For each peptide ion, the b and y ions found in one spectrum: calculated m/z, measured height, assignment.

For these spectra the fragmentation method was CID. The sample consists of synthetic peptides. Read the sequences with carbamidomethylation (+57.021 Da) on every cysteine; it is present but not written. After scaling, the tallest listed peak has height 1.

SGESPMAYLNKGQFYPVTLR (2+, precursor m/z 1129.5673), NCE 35
- 1869.884 <0.070> b17
- 1800.947 <0.023> y15
- 1673.763 <0.151> b15
- 1669.906 <0.081> y14
- 1598.869 <0.372> y13
- 1510.699 <0.058> b14
- 1435.806 <0.349> y12
- 1363.631 <0.058> b13
- 1322.722 <0.384> y11
- 1235.573 <0.128> b12
- 1208.679 <0.209> y10
- 1178.551 <0.047> b11
- 1086.051 <0.337> y19 2+
- 1080.584 <1.000> y9
- 1057.541 <0.116> y18 2+
- 1050.456 <0.128> b10
- 1042.511 <0.081> b19 2+
- 1023.562 <0.174> y8
- 993.019 <0.442> y17 2+
- 985.969 <0.186> b18 2+
- 949.503 <0.233> y16 2+
- 936.413 <0.093> b9
- 935.446 <0.023> b17 2+
- 900.977 <0.058> y15 2+
- 895.504 <0.233> y7
- 885.911 <0.023> b16 2+
- 837.385 <0.070> b15 2+
- 835.457 <0.058> y14 2+
- 823.329 <0.105> b8
- 755.853 <0.058> b14 2+
- 748.435 <0.174> y6
- 718.406 <0.047> y12 2+
- 682.319 <0.023> b13 2+
- 660.266 <0.081> b7
- 618.290 <0.023> b12 2+
- 604.843 <0.047> y10 2+
- 589.229 <0.023> b6
- 585.372 <0.326> y5
- 488.319 <0.023> y4
- 458.188 <0.023> b5
- 389.251 <0.047> y3

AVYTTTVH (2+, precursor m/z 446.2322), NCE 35
- 721.352 <1.000> y6
- 558.288 <0.210> y5
- 536.271 <0.020> b5
- 457.241 <0.100> y4
- 435.224 <0.070> b4
- 410.714 <0.010> y7 2+
- 361.179 <0.340> y6 2+
- 356.193 <0.050> y3
- 334.176 <0.100> b3
- 171.113 <0.260> b2

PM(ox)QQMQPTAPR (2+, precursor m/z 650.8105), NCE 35
- 1056.526 <0.375> y9
- 1029.449 <0.156> b9
- 958.412 <0.062> b8
- 928.467 <0.188> y8
- 800.408 <0.281> y7
- 760.312 <0.375> b6
- 669.368 <0.250> y6
- 632.253 <0.688> b5
- 602.284 <0.062> y10 2+
- 541.309 <1.000> y5
- 528.766 <0.062> y9 2+
- 501.213 <0.094> b4
- 444.257 <0.031> y4
- 373.154 <0.094> b3
- 343.209 <0.125> y3
- 272.172 <0.250> y2
- 245.095 <0.094> b2

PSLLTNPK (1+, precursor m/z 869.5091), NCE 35
- 772.456 <0.113> y7
- 723.404 <0.144> b7
- 685.424 <0.309> y6
- 626.351 <1.000> b6
- 572.340 <0.289> y5
- 512.308 <0.175> b5
- 459.256 <0.433> y4
- 411.260 <0.258> b4
- 358.208 <0.299> y3
- 298.176 <0.175> b3
- 244.166 <0.041> y2

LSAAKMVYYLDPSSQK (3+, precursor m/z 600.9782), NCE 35
- 1255.639 <0.051> b11
- 1140.612 <0.025> b10
- 1100.526 <0.013> y9
- 1027.528 <0.329> b9
- 937.463 <0.127> y8
- 864.465 <0.291> b8
- 844.422 <0.203> y15 2+
- 827.911 <0.051> b15 2+
- 800.906 <0.874> y14 2+
- 774.399 <0.418> y7
- 765.387 <0.089> y13 2+
- 763.882 <0.025> b14 2+
- 729.869 <0.051> y12 2+
- 720.366 <0.063> b13 2+
- 701.401 <0.342> b7
- 676.850 <0.025> b12 2+
- 661.315 <1.000> y6
- 628.323 <0.899> b11 2+
- 570.810 <0.595> b10 2+
- 550.767 <0.101> y9 2+
- 546.288 <0.949> y5
- 514.268 <0.468> b9 2+
- 471.293 <0.076> b5
- 469.235 <0.203> y8 2+
- 449.235 <0.051> y4
- 432.736 <0.063> b8 2+
- 387.703 <0.101> y7 2+
- 362.203 <0.038> y3
- 351.204 <0.051> b7 2+
- 343.198 <0.038> b4
- 331.161 <0.038> y6 2+
- 273.648 <0.152> y5 2+
- 201.123 <0.038> b2

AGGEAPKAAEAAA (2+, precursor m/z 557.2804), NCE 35
- 953.469 <0.100> b11
- 928.473 <0.010> y10
- 882.432 <0.030> b10
- 799.431 <0.030> y9
- 753.389 <0.030> b9
- 728.394 <0.070> y8
- 682.352 <0.010> b8
- 521.762 <0.020> y12 2+
- 512.757 <1.000> b12 2+
- 493.251 <0.020> y11 2+
- 483.220 <0.020> b6
- 477.238 <0.380> b11 2+
- 464.740 <0.020> y10 2+
- 441.719 <0.030> b10 2+
- 386.167 <0.050> b5
- 315.130 <0.020> b4
- 186.087 <0.010> b3